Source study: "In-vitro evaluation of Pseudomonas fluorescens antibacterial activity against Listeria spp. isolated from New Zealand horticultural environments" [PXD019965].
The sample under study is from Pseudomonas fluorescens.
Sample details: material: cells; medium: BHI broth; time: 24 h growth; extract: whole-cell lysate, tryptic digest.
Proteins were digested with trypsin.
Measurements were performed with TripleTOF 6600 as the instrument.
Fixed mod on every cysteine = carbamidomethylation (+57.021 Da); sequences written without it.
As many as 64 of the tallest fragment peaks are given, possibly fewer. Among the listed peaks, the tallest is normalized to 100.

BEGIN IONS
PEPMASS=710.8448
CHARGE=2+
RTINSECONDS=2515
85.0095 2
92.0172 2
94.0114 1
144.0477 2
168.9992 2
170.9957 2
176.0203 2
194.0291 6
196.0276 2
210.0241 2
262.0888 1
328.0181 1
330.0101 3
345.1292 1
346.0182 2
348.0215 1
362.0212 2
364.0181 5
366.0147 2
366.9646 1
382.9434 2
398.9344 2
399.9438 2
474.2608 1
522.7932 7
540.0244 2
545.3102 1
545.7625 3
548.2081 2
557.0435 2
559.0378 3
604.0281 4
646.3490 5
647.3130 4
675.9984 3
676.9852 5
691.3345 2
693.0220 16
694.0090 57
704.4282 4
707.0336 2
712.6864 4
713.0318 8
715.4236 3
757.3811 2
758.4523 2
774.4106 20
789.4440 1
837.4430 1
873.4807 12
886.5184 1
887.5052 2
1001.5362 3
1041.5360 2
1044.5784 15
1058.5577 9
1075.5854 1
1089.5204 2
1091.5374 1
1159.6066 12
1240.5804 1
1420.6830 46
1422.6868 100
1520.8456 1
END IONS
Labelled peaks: 474.2608: y4, 545.3102: y5, 646.3490: y6, 774.4106: y7, 873.4807: y8, 1001.5362: y9, 1058.5577: y10, 1159.6066: y11, 262.0888: b2, 548.2081: b5, 757.3811: y7-NH3, 1041.5360: y10-NH3, 345.1292: b3-H2O, 1420.6830: p
Leading candidate: CTTGQVQTADALR [firm]
Calculated mass: 1419.6776 Da
Precursor mass error: -1.8 ppm
Measured neutral mass: 1419.675 Da